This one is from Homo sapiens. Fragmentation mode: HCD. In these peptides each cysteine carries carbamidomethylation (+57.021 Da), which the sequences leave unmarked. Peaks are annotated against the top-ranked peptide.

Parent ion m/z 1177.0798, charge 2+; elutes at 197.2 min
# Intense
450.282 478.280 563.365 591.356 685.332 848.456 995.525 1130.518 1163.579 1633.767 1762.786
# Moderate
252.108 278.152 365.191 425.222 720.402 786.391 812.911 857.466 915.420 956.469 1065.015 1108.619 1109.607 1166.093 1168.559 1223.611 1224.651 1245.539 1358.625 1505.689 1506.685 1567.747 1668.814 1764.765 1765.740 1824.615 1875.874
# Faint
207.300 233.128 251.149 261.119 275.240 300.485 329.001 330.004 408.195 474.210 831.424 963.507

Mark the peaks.
278.152 y2+ +MK, 425.222 y3+ +F, 685.332 y5+ +PY, 786.391 y6+ +T, 915.420 y7+ +E, 1130.518 y9+ +TN, 1245.539 y10+ +D, 1358.625 y11+ +L, 1505.689 y12+ +F, 1633.767 y13+ +Q, 1762.786 y14+ +E, 1875.874 y15+ +I, 478.280 b4+, 591.356 b5+ +I, 720.402 b6+ +E, 848.456 b7+ +Q, 995.525 b8+ +F, 1108.619 b9+ +L, 1223.611 b10+ +D, 1567.747 b13+ +TNE, 1668.814 b14+ +T, 408.195 y3-NH3+, 831.424 b7-NH3+, 956.469 b16-NH3++, 450.282 a4+, 563.365 a5+, 1168.559 precursor-NH3++, 233.128 int(PY-CO), 251.149 int(HI), 252.108 int(NH), 261.119 int(PY), 365.191 int(INH)

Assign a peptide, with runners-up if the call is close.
{"LINHIEQFLDTNETPYFMK": "99%"}

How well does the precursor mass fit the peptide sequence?
The expected m/z is 1177.0803, making the error -0.4 ppm.

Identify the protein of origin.
X-ray repair cross-complementing protein 5 (XRCC5, P13010), residues 616 to 634.

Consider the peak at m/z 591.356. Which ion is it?
Assignment for m/z 591.356: b5+, i.e. the first 5 residues (LINHI), charge 1+.

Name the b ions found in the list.
b4, b5, b6, b7, b8, b9, b10, b13 and b14.